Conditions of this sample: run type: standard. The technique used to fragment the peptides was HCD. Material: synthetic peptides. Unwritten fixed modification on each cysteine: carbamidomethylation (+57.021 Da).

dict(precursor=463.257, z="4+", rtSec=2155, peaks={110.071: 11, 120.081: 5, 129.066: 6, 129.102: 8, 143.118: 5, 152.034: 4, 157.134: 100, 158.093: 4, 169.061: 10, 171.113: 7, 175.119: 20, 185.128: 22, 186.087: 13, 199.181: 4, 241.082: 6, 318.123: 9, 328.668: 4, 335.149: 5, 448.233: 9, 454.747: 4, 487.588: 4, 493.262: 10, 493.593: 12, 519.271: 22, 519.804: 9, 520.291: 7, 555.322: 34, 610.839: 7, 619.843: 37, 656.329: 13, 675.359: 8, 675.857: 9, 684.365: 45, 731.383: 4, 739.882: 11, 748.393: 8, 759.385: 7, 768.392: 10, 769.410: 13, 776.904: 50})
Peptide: AILGQEEALRLHALCR, 0.99
Mods: only the fixed ones; Molecular formula: C79H136N26O23S; Calculated monoisotopic mass: 1848.9992 Da; Explained intensity: 85%; Bond coverage: 13 of 15; Residues whose order the peaks leave open: A1-I2, L9-R10
Ions assigned: a2 at 157.134 | y13++ at 776.904 | y11++ at 684.365 | y10++ at 619.843 | y9++ at 555.322 | b2 at 185.128 | y4 at 519.271 | y1 at 175.119 | int. GQ at 186.087 | y5 at 656.329 | y6 at 769.410 | y12-NH3++ at 739.882 | immonium H at 110.071 | y13-NH3++ at 768.392 | y8++ at 519.804 | y2-NH3 at 318.123 | y11-NH3++ at 675.857 | y3 at 448.233 | y12++ at 748.393 | y11-H2O++ at 675.359 | y10-H2O++ at 610.839 | int. LG at 171.113 | int. LG-CO at 143.118 | y2 at 335.149 | y1-NH3 at 158.093 | y7-NH3++ at 454.747 | y5++ at 328.668